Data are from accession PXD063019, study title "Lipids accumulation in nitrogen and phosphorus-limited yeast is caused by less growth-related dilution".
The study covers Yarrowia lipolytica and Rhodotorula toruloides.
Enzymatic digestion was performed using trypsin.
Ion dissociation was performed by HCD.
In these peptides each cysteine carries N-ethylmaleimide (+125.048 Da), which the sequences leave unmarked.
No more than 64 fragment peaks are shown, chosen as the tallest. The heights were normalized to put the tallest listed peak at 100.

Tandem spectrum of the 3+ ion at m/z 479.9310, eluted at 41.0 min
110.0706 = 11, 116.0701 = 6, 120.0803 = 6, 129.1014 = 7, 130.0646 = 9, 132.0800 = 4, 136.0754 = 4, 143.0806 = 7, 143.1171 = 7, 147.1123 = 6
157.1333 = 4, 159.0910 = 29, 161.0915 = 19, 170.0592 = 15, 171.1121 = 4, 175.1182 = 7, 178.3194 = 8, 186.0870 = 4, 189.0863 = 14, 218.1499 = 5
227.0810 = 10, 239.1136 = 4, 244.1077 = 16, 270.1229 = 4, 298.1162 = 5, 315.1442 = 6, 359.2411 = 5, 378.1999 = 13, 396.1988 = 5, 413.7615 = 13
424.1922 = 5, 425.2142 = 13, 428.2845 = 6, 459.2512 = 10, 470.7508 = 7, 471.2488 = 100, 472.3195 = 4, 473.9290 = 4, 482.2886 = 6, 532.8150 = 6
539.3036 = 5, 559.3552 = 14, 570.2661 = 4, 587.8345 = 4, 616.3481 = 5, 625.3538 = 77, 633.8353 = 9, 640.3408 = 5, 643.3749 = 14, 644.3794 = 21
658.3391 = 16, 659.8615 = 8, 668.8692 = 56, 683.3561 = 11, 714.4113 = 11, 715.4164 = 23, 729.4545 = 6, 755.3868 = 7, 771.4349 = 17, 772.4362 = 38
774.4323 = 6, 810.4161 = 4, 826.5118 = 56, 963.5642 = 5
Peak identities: 175.1182 is y1 | 359.2411 is y3 | 472.3195 is y4 | 559.3552 is y5 | 729.4545 is y7 | 826.5118 is y8 | 413.7615 is y8++ | 963.5642 is y9 | 482.2886 is y9++ | 532.8150 is y10++ | 625.3538 is y12++ | 668.8692 is y13++ | 189.0863 is b2 | 587.8345 is y11-H2O++ | 616.3481 is y12-H2O++ | 659.8615 is y13-H2O++ | 161.0915 is a2 | 473.9290 is precursor-H2O+++ | 424.1922 is internal-GQTH | 110.0706 is imm. H
Proposed peptides:
  TSGQTHPAVSLAIR - 99%
PTMs: none
Theoretical neutral mass: 1436.7736 Da
Matched intensity: 39%
Bonds covered: 10 of 13
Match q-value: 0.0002
Observed mass: 1436.771 Da
Residues whose order the peaks leave open: G3-Q4, A8-V9, A12-I13